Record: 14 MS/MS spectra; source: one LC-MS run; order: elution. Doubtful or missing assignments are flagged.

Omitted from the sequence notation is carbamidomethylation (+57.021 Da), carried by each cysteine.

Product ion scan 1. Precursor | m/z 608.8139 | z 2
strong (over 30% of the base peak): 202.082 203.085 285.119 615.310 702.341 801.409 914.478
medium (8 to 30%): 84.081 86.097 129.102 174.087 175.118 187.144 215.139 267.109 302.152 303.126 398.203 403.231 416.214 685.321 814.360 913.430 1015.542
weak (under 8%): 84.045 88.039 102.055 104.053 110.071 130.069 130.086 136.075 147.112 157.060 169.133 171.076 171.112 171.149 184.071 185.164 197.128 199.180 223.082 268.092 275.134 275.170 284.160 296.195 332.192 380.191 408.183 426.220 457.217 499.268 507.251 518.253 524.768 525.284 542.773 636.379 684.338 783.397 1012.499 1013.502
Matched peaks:
147.11,y1 +K
275.17,y3 +GA
332.19,y4 +G
403.23,y5 +A
518.25,y6 +D
615.31,y7 +P
702.34,y8 +S
801.41,y9 +V
1015.54,y11 +TI
202.08,b2 +NS
303.13,b3 +T
416.21,b4 +I
129.10,y1-H2O
130.09,y1-NH3
684.34,y8-H2O
685.32,y8-NH3
783.40,y9-H2O
499.27,y11-H2O^2+
184.07,b2-H2O
285.12,b3-H2O
398.20,b4-H2O
174.09,a2
275.13,a3
187.14,int(TI-CO)
197.13,int(TI-H2O)
215.14,int(TI)
284.16,int(VSP)
84.08,imm K-NH3
86.10,imm L/I
88.04,imm D
Candidates, best first:
  NSTIVSPDAGGAK - 0.99
Error: +3.1 ppm; Matched intensity: 67%; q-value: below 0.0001

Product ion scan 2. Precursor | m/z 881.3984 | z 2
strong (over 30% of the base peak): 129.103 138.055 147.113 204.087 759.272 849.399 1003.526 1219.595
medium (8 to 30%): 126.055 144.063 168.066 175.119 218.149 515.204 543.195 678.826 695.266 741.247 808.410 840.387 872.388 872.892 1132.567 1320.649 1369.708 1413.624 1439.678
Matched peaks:
147.11,y1 +K
218.15,y2 +A
1003.53,y10
1132.57,y11 +E
1219.60,y12 +S
678.83,y13^2+ +H
543.20,b5
759.27,b7 +SE
129.10,y1-H2O
515.20,a5
849.40,precursor-CH4SO^2+
872.39,precursor-H2O^2+
872.89,precursor-NH3^2+
Candidates, best first:
  SNM(ox)GHSEPASGLCSIAK - 0.90
Error: +0.0 ppm; Matched intensity: 64%; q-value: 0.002; Protein's organism: Nasonia vitripennis

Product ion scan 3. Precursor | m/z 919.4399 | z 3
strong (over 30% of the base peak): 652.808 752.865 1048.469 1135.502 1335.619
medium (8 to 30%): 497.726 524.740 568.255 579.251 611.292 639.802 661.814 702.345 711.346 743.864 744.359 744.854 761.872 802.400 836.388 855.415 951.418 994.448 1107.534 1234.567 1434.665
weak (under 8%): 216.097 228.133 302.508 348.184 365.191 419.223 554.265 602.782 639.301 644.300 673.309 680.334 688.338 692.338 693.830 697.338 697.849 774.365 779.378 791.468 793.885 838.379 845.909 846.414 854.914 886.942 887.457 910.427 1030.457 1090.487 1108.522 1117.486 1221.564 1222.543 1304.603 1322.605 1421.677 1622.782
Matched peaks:
348.18,y4
419.22,y5 +A
579.25,y6 +C
692.34,y7 +L
779.38,y8 +S
836.39,y9 +G
951.42,y10 +D
1048.47,y11 +P
524.74,y11^2+
1135.50,y12 +S
568.26,y12^2+
1234.57,y13 +V
1335.62,y14 +T
1434.67,y15 +V
228.13,b2 +IN
365.19,b3 +H
673.31,b6 +NGH
774.37,b7 +T
994.45,b9 +GY
497.73,b9^2+
1107.53,b10 +L
554.27,b10^2+
1221.56,b11 +N
611.29,b11^2+
1322.61,b12 +T
661.81,b12^2+
1421.68,b13 +V
711.35,b13^2+
761.87,b14^2+ +T
854.91,b16^2+ +VS
1030.46,y11-H2O
1117.49,y12-H2O
1090.49,b10-NH3
602.78,b11-NH3^2+
1304.60,b12-H2O
652.81,b12-H2O^2+
702.35,b13-H2O^2+
752.87,b14-H2O^2+
802.40,b15-H2O^2+
845.91,b16-H2O^2+
846.41,b16-NH3^2+
216.10,int(NT)
855.42,b16^2+ iso1
Candidates, best first:
  INHNGHTGYLNTVTVSPDGSLCASGGK - 0.99
Error: -0.2 ppm; Matched intensity: 84%; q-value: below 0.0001; Protein's organism: Nasonia vitripennis

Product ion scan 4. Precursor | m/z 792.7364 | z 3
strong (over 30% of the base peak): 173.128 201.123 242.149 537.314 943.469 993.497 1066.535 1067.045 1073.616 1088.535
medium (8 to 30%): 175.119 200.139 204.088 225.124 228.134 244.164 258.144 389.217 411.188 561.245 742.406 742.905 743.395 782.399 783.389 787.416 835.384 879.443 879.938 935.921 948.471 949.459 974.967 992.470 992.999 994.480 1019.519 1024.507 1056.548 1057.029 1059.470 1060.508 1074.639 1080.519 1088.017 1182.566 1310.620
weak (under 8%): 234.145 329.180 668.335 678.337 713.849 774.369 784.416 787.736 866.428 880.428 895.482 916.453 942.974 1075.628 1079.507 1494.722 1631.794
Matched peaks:
782.40,y6
895.48,y7 +I
1494.72,y13
1631.79,y14 +H
974.97,y17^2+ +AM(ox)V
1024.51,y18^2+ +V
1088.54,y20^2+ +GA
201.12,b2 +SL
258.14,b3 +G
329.18,b4 +A
942.97,y17-CH4SO^2+
173.13,a2
228.13,int(GAV)
242.15,int(LGA)
Candidates, best first:
  SLGAVAM(ox)VHAENGDLIYENTKK - 0.90
Error: +3.5 ppm; Matched intensity: 29%; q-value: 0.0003

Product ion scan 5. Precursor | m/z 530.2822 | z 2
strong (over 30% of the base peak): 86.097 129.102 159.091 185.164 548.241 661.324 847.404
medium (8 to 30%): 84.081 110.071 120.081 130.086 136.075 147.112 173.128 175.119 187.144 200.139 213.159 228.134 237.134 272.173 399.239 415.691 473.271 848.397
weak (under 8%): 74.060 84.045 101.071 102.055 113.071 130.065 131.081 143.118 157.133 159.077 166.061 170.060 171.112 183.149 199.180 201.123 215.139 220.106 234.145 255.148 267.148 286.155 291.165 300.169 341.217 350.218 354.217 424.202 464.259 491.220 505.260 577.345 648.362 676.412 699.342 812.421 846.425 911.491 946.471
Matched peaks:
175.12,y1 +R
491.22,y4 +NSD
548.24,y5 +G
661.32,y6 +L
847.40,y7 +W
424.20,y7^2+
946.47,y8 +V
213.16,b2 +IV
399.24,b3 +W
415.69,y7-NH3^2+
185.16,a2
143.12,int(LG-CO)
171.11,int(LG)
272.17,int(WL-CO)
286.16,int(VW)
300.17,int(WL)
86.10,imm L/I
159.09,imm W
Candidates, best first:
  IVWLGNSDR - 0.99
Error: -1.0 ppm; Matched intensity: 57%; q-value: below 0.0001

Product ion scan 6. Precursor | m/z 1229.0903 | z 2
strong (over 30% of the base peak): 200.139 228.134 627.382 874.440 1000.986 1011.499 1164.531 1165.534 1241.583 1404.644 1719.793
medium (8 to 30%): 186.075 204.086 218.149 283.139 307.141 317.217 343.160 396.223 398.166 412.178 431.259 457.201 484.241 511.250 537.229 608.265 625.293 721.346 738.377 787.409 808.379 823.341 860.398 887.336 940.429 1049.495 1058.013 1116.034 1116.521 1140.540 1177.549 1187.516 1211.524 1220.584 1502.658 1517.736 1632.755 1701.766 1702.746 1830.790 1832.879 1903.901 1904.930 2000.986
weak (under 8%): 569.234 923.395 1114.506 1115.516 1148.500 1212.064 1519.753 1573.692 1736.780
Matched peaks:
218.15,y2 +AK
317.22,y3 +V
431.26,y4 +N
627.38,y6 +PV
787.41,y7 +C
874.44,y8 +S
1011.50,y9 +H
1140.54,y10 +E
1241.58,y11 +T
1404.64,y12 +Y
1517.74,y13 +I
1632.76,y14 +D
1719.79,y15 +S
860.40,y15^2+
1832.88,y16 +I
1903.90,y17 +A
2000.99,y18 +P
1000.99,y18^2+
1058.01,y19^2+ +N
1115.52,y20^2+ +D
228.13,b2 +NI
343.16,b3 +D
457.20,b4 +N
625.29,b6 +PA
738.38,b7 +I
940.43,b9 +SD
1830.79,b16
1701.77,y15-H2O
1049.50,y19-NH3^2+
537.23,b5-NH3
608.27,b6-NH3
721.35,b7-NH3
808.38,b8-NH3
200.14,a2
1220.58,precursor-NH3^2+
283.14,int(NPA)
396.22,int(NPAI)
398.17,int(DNPA)
484.24,int(PAISD)
Candidates, best first:
  NIDNPAISDIYTEHSCPVNVAK - 0.99
Error: +0.8 ppm; Matched intensity: 70%; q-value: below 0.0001

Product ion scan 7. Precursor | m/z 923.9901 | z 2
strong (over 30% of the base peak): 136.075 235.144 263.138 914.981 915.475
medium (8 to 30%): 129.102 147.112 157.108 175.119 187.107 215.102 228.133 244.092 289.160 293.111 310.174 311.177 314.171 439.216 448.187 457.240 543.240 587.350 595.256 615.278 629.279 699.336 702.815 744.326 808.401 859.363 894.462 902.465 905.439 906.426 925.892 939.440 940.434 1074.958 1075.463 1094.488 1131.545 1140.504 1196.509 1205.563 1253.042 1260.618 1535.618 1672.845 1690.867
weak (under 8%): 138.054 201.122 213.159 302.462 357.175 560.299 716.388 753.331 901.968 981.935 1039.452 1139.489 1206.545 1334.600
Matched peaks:
175.12,y1 +R
587.35,y5
716.39,y6 +E
1690.87,y15
1260.62,b11
1672.85,b15
157.11,y1-H2O
457.24,y4-NH3
914.98,precursor-H2O^2+
915.48,precursor-NH3^2+
136.08,imm Y
Candidates, best first:
  RPYTSNLGLEEIGIER - 0.90
Error: +3.9 ppm; Matched intensity: 34%; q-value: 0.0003; Protein's organism: Nasonia vitripennis
Apparently also in the isolation window: YVINEADINSIGSCKEDCPYYEK (3+), giving y1 147.11, b2 263.14, y3 439.22, y5 699.34, y6 859.36, y12 1535.62

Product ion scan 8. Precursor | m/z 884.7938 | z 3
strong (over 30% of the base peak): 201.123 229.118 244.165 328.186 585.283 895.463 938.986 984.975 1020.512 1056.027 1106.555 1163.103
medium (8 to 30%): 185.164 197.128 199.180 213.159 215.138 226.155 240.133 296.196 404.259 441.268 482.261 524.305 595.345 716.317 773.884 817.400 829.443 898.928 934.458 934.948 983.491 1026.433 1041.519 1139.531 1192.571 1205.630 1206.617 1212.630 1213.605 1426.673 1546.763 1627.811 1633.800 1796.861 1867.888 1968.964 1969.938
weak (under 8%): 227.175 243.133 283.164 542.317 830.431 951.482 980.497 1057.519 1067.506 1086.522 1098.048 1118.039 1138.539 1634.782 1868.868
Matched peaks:
244.17,y2 +PK
585.28,y5 +PED
895.46,y16^2+
938.99,y17^2+ +S
1020.51,y18^2+ +Y
1056.03,y19^2+ +A
1106.56,y20^2+ +T
1163.10,y21^2+ +I
1212.63,y22^2+ +V
229.12,b2 +DI
328.19,b3 +V
441.27,b4 +I
542.32,b5 +T
226.16,y2-H2O
1205.63,y10-H2O
1206.62,y10-NH3
1098.05,y20-NH3^2+
524.31,b5-H2O
595.35,b6-H2O
201.12,a2
185.16,int(IV-CO)
197.13,int(IT-H2O)
213.16,int(IV)
215.14,int(IT)
Candidates, best first:
  DIVITAYSPLGSPDRPWAKPEDPK - 0.90
Error: +0.0 ppm; Matched intensity: 64%; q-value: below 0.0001; Protein's organism: Nasonia vitripennis

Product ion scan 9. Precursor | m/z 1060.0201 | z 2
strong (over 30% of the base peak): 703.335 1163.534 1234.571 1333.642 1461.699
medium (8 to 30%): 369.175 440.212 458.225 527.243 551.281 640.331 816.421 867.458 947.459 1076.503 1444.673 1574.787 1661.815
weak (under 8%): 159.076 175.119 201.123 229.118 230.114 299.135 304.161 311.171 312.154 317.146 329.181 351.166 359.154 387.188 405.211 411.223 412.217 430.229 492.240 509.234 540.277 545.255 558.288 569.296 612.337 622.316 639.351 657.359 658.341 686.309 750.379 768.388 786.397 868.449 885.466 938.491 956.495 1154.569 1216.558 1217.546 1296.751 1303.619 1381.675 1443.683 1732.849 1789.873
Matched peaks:
175.12,y1 +R
304.16,y2 +E
405.21,y3 +T
492.24,y4 +S
703.34,y6 +PN
816.42,y7 +L
947.46,y8 +M
1076.50,y9 +E
1163.53,y10 +S
1234.57,y11 +A
1333.64,y12 +V
1461.70,y13 +Q
1574.79,y14 +I
1661.82,y15 +S
1732.85,y16 +A
1789.87,y17 +G
229.12,b2 +EV
387.19,b4 +TG
458.23,b5 +A
545.26,b6 +S
658.34,b7 +I
786.40,b8 +Q
885.47,b9 +V
956.50,b10 +A
1303.62,b13 +SEM
686.31,y6-NH3
1216.56,y11-H2O
1217.55,y11-NH3
1443.68,y13-H2O
1444.67,y13-NH3
312.15,b3-H2O
369.18,b4-H2O
440.21,b5-H2O
527.24,b6-H2O
640.33,b7-H2O
768.39,b8-H2O
867.46,b9-H2O
938.49,b10-H2O
1154.57,b12-H2O
201.12,a2
430.23,a5
159.08,int(TG)
230.11,int(TGA)
299.14,int(PNS)
311.17,int(SIQ-H2O)
317.15,int(TGAS)
329.18,int(SIQ)
412.22,int(LPNS)
Candidates, best first:
  EVTGASIQVASEMLPNSTER - 0.99
Error: -0.3 ppm; Matched intensity: 90%; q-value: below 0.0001

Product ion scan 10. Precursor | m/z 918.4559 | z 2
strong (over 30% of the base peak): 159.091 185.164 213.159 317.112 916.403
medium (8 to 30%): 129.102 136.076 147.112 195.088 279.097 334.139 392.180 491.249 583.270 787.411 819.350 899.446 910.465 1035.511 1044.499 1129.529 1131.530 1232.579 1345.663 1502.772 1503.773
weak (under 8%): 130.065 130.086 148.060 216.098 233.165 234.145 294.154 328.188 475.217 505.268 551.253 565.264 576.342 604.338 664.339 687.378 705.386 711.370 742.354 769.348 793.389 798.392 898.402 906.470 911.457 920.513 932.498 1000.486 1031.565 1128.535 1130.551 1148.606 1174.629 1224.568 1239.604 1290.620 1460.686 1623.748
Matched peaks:
148.06,y1 +E
334.14,y2 +W
819.35,y7
916.40,y8 +P
1044.50,y9 +K
1131.53,y10 +S
1232.58,y11 +T
1345.66,y12 +L
1460.69,y13 +D
1623.75,y14 +Y
213.16,b2 +VL
491.25,b4 +YD
604.34,b5 +L
705.39,b6 +T
920.51,b8 +SK
1502.77,b14
185.16,a2
576.34,a5
279.10,int(YD)
392.18,int(LYD)
505.27,int(LYDL)
583.27,int(PPGTTE)
136.08,imm Y
159.09,imm W
1503.77,b14 iso1
Candidates, best first:
  VLYDLTSKPPGTTEWE - 0.99
Error: -0.9 ppm; Matched intensity: 61%; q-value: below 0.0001; Protein's organism: Nasonia vitripennis

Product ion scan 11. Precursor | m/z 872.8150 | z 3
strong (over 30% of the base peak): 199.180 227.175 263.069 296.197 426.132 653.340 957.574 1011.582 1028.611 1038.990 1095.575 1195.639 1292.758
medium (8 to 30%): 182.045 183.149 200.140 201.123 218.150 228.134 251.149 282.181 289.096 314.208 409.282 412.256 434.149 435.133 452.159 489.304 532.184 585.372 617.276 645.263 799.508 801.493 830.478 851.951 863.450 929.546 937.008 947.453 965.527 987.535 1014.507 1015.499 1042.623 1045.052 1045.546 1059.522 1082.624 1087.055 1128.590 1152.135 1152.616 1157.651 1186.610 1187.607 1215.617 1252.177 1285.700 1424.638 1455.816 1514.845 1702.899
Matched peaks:
218.15,y2 +AK
489.30,y5 +GTI
830.48,y8 +NNL
929.55,y9 +V
1042.62,y10 +L
1157.65,y11 +D
1285.70,y12 +Q
1514.85,y14 +TK
1702.90,y16 +GM
851.95,y16^2+
937.01,y18^2+ +GI
987.54,y19^2+ +T
1045.05,y20^2+ +D
1095.58,y21^2+ +T
1195.64,y23^2+ +SI
1252.18,y24^2+ +L
227.18,b2 +IL
314.21,b3 +S
200.14,y2-H2O
201.12,y2-NH3
1087.06,y21-NH3^2+
296.20,b3-H2O
409.28,b4-H2O
199.18,a2
228.13,int(NL)
1045.55,y20^2+ iso1
Candidates, best first:
  ILSITDTGIGMTKQDLVNNLGTIAK - 0.99
Error: +1.1 ppm; Matched intensity: 42%; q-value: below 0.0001; Protein's organism: Nasonia vitripennis

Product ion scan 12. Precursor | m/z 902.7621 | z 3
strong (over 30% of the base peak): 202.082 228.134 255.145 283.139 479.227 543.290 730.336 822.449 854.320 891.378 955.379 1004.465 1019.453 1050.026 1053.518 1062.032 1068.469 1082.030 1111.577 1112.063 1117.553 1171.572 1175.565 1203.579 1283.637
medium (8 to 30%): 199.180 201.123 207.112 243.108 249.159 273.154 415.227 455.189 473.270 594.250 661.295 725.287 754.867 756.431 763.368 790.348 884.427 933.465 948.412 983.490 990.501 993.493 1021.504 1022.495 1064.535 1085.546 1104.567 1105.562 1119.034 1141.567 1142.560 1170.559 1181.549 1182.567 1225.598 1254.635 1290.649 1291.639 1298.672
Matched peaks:
479.23,y5
594.25,y6 +D
725.29,y7 +M
955.38,y9 +TE
1068.47,y10 +L
1181.55,y11 +I
1053.52,y20^2+
1082.03,y21^2+ +G
1117.55,y22^2+ +A
1203.58,y24^2+ +GD
202.08,b3 +GGS
1170.56,b14
1283.64,b15 +I
763.37,b17^2+ +NQ
201.12,y2-NH3
415.23,y5-CH4SO
661.30,y7-CH4SO
1004.47,y10-CH4SO
1050.03,y21-CH4SO^2+
1085.55,y22-CH4SO^2+
1171.57,y24-CH4SO^2+
283.14,b4-H2O
455.19,b6-H2O
754.87,b17-NH3^2+
1142.56,a14
Candidates, best first:
  GGSVGDAGGAADRVINQILTEMDGM(ox)GAK - 0.90
Error: -3.8 ppm; Matched intensity: 47%; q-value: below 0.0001; Protein's organism: Nasonia vitripennis

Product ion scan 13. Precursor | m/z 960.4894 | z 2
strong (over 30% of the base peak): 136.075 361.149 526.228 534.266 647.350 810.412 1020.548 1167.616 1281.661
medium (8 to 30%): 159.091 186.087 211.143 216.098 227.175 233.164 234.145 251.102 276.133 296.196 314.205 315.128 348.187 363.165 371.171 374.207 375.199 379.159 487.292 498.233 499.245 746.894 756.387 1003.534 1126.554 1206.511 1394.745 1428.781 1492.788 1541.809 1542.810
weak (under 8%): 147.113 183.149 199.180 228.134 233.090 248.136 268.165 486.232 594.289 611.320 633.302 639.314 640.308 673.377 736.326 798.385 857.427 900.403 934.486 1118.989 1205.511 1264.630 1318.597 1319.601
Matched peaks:
147.11,y1 +K
234.15,y2 +S
348.19,y3 +N
534.27,y4 +W
647.35,y5 +L
810.41,y6 +Y
1020.55,y8 +PI
1167.62,y9 +F
1281.66,y10 +N
1394.75,y11 +I
1541.81,y12 +F
251.10,b2 +YS
379.16,b3 +Q
526.23,b4 +F
639.31,b5 +I
1264.63,y10-NH3
233.09,b2-H2O
361.15,b3-H2O
736.33,b6-NH3
498.23,a4
611.32,a5
183.15,int(PI-CO)
211.14,int(PI)
216.10,int(SQ)
228.13,int(IN)
276.13,int(QF)
363.17,int(SQF)
374.21,int(PIY)
375.20,int(FIN)
487.29,int(PIYL)
136.08,imm Y
159.09,imm W
1542.81,y12 iso1
Candidates, best first:
  YSQFINFPIYLWNSK - 0.99
Error: +1.3 ppm; Matched intensity: 69%; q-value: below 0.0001; Protein's organism: Nasonia vitripennis

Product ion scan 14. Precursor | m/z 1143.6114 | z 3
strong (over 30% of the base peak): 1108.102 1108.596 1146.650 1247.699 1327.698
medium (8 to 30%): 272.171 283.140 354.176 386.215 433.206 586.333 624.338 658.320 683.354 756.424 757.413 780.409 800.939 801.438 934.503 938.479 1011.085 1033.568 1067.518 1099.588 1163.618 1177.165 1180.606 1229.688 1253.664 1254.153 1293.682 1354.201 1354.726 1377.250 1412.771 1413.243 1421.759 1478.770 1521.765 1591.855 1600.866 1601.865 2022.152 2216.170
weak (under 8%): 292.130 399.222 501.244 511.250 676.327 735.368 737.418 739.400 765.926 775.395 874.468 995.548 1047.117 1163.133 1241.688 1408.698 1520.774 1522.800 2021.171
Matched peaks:
2021.17,y18
1011.09,y18^2+
1177.17,y22^2+
1241.69,y23^2+ +E
1327.70,y25^2+ +GD
1377.25,y26^2+ +V
1412.77,y27^2+ +A
433.21,b4
676.33,b7 +ATA
775.40,b8 +V
658.32,b7-H2O
Candidates, best first:
  FGLDATAVGDEGGFAPNILENKEALNLILDAIK - 0.60

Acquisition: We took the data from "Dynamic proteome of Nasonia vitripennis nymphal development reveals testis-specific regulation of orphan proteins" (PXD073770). organism=Nasonia vitripennis. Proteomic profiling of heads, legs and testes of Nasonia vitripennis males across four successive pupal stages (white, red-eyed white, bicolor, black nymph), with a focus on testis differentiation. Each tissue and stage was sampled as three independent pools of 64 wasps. Protein digestion was performed with trypsin. Analysis was carried out on Q Exactive HF.